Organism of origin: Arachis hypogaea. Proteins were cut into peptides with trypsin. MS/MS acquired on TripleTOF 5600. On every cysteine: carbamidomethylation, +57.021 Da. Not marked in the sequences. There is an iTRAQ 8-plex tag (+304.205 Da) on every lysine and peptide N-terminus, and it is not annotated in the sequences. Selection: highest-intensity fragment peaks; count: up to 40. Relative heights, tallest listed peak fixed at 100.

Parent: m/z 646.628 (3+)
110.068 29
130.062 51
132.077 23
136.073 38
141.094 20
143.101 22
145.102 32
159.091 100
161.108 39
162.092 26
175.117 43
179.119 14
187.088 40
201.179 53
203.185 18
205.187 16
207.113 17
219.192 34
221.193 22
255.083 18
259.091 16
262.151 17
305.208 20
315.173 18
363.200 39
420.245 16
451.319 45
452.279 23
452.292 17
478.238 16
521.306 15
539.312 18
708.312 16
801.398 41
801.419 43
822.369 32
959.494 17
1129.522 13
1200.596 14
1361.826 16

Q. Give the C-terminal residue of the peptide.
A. Arginine (R).

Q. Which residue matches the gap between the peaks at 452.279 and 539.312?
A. Measured gap 87.033 versus residue mass 87.032: a match to serine (S).

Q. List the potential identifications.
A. FSFDWENTEDTSR (almost certain)

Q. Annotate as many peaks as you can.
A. 159.091 (immonium W) | 175.117 (y1) | 262.151 (y2) | 363.200 (y3) | 452.279 (b1) | 521.306 (b2-H2O) | 539.312 (b2) | 708.312 (y6) | 801.398 (b4) | 822.369 (y7)